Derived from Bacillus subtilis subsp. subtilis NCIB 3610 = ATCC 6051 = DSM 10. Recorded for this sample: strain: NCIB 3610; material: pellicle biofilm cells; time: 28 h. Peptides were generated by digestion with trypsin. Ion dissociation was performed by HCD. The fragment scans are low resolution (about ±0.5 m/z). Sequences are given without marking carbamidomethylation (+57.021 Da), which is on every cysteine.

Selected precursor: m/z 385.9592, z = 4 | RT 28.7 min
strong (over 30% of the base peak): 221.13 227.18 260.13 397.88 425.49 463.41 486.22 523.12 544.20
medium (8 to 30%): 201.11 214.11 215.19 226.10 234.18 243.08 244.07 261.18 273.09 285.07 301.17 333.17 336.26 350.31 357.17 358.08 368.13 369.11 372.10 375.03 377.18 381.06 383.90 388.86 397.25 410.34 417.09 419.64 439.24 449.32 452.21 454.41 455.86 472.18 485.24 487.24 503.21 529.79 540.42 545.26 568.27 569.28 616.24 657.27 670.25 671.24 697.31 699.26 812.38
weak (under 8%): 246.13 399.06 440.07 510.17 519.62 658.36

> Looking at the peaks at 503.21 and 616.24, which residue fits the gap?
The match is leucine or isoleucine (L/I): gap 113.03, residue mass 113.08.

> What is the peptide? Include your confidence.
  GRKPEPEMLQDLK (almost certain)

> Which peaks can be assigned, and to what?
- 397.88: b(7)^2
- 463.41: b(8)^2
- 260.13: y(2)
- 375.03: y(3)
- 503.21: y(4)
- 568.27: b(5)
- 357.17: y(3)-H2O
- 333.17: b(6)^2
- 485.24: y(4)-H2O
- 214.11: b(2)
- 439.24: b(4)
- 569.28: b(5) isotope
- 616.24: y(5)
- 519.62: b(9)^2

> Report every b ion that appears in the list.
b2, b4, b5, b6, b7, b8 and b9.

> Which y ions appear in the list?
y2, y3, y4 and y5.

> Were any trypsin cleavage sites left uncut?
Yes, 1; the enzyme did not cut after R2.

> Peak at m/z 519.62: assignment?
You are looking at b(9)^2 at m/z 519.62, which corresponds to the first 9 residues (GRKPEPEML), charge 2+.